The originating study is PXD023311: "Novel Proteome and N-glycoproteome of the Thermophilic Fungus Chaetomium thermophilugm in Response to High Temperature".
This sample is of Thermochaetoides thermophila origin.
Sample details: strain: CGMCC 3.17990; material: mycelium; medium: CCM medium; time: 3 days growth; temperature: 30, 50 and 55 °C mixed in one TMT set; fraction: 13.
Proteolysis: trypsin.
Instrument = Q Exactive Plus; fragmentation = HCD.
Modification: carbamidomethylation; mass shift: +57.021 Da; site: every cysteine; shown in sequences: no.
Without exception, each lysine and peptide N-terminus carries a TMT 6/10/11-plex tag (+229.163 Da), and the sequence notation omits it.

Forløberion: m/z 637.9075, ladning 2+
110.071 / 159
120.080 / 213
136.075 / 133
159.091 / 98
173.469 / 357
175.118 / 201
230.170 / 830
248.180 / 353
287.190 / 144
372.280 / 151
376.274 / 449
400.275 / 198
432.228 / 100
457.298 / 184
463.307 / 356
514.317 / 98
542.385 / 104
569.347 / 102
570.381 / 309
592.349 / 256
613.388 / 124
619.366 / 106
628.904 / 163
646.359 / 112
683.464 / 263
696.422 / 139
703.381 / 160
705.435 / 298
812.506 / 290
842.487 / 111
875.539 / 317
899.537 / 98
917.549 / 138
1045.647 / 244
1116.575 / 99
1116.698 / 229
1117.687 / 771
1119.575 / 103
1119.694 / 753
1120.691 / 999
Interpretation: GLGLLESK
Match confidence: high, 99%
Alternatives: none found
PTMs: only the fixed ones | Precursor mass error: -0.5 ppm | Share of listed intensity explained: 43% | Bonds covered: 7 of 7 | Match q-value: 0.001 | Neutral mass: 1273.800 Da | Order not fixed by the main ion series: none
Annotation: 230.170 intact tag, 376.274 y1, 463.307 y2, 875.539 y6, 570.381 b4, 705.435 y4, 812.506 b6, 683.464 b5, 592.349 y3, 400.275 b2, 457.298 b3, 628.904 parent-H2O^2, 372.280 a2, 287.190 b1, 542.385 a4, 899.537 b7